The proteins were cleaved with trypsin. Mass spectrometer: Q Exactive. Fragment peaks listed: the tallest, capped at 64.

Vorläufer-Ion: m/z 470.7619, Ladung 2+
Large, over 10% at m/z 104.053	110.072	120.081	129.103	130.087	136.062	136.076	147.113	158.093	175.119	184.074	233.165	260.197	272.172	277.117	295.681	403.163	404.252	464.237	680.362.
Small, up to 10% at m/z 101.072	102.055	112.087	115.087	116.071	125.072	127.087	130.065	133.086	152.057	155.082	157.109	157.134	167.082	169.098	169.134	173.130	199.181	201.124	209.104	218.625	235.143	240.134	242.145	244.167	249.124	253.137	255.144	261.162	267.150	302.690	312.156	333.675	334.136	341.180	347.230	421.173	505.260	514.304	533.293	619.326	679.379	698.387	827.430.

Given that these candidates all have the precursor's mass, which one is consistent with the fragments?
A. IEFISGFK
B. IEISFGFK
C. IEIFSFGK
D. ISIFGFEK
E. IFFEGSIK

Answer: E
b and y ions matched in the spectrum: 3 for A, 3 for B, 3 for C, 3 for D and 9 for E.

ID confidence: high
Peak assignments: 120.081 [immonium F] | 129.103 [y1-H2O] | 233.165 [a2] | 147.113 [y1] | 680.362 [y6] | 404.252 [y4] | 130.087 [y1-NH3] | 260.197 [y2] | 827.430 [y7] | 533.293 [y5] | 267.150 [y5++] | 102.055 [immonium E] | 261.162 [b2] | 421.173 [int FEGS] | 347.230 [y3]